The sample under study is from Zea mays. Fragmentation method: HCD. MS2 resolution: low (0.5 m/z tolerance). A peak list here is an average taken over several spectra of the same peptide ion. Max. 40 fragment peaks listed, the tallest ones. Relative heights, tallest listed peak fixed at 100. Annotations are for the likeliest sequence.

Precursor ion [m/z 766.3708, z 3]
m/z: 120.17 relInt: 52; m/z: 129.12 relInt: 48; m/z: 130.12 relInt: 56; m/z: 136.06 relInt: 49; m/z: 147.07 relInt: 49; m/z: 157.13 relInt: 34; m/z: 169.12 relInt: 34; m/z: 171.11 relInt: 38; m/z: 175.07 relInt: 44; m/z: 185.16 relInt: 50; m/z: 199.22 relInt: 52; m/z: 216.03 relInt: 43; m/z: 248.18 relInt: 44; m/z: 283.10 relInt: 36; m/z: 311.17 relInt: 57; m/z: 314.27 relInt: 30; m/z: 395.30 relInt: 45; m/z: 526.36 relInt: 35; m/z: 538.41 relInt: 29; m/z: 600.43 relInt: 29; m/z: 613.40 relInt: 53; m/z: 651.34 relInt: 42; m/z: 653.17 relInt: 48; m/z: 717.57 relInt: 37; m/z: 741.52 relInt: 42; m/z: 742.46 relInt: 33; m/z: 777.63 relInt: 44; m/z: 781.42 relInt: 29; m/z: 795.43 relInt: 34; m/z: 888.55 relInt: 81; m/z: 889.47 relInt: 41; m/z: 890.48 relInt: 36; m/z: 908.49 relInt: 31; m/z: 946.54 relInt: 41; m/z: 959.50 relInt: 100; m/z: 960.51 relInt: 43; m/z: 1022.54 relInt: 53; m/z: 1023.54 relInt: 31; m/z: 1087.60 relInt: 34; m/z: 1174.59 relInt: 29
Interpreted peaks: {"y1": 147.07, "y2": 248.18, "y3": 395.30, "y4": 526.36, "y5": 613.40, "y6": 741.52, "y7": 888.55, "y8": 959.50, "y9": 1087.60, "y10": 1174.59, "b3": 314.27, "b5": 538.41, "b6": 651.34, "b9": 908.49, "b10": 1022.54, "y1-H2O": 129.12, "b2-NH3": 169.12, "b8 or y14²⁺": 795.43, "imm. F": 120.17, "y7 iso1": 889.47, "y8 iso1": 960.51, "b10 iso1": 1023.54}
Proposed peptide: NAQSHLGSLNTSQAFQSMFTK, probability 0.99
Modified residues: none
Chemical formula: C98H153N29O33S
Theoretical neutral mass: 2296.0906 Da
Intensity explained: 56%
Bonds covered: 15 of 20
Residues the ladder does not order: N1-Q3, S4-H5, G7-L9